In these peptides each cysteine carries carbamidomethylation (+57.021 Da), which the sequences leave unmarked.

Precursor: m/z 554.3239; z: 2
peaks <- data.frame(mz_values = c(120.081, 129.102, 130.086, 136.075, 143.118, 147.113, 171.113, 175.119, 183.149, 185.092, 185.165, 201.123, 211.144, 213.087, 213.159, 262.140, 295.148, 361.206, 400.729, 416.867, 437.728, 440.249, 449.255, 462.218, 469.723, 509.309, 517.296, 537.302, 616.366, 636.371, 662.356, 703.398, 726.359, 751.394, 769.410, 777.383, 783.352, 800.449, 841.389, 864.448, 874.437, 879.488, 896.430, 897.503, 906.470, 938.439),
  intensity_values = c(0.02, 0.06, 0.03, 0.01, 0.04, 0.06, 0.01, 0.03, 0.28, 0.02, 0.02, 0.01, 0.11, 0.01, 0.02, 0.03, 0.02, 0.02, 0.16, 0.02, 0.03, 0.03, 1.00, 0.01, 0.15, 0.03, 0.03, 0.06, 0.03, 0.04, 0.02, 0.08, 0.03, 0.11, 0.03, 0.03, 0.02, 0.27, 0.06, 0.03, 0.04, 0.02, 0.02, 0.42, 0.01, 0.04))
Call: PLPPSVGVVDK, 99%
PTMs: none
Chemical formula: C51H86N12O15
Calculated mass: 1106.6336 Da
Precursor mass error: -0.3 ppm
Matched intensity: 75%
Species: Homo sapiens
Identified fragments: 147.11 y1+; 262.14 y2+; 361.21 y3+; 517.30 y5+; 616.37 y6+; 703.40 y7+; 800.45 y8+; 400.73 y8++; 897.50 y9+; 449.26 y9++; 211.14 b2+; 129.10 y1-H2O+; 130.09 y1-NH3+; 879.49 y9-H2O+; 440.25 y9-H2O++; 183.15 a2+; 185.09 internal PS; 537.30 internal PPSVGV

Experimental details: The sample is from Homo sapiens. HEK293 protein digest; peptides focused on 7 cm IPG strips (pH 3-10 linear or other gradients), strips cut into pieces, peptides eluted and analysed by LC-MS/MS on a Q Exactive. Conditions of this sample: run type: fraction series; strain: HEK293; material: cells; fraction: 11. Method used for fragmentation: HCD.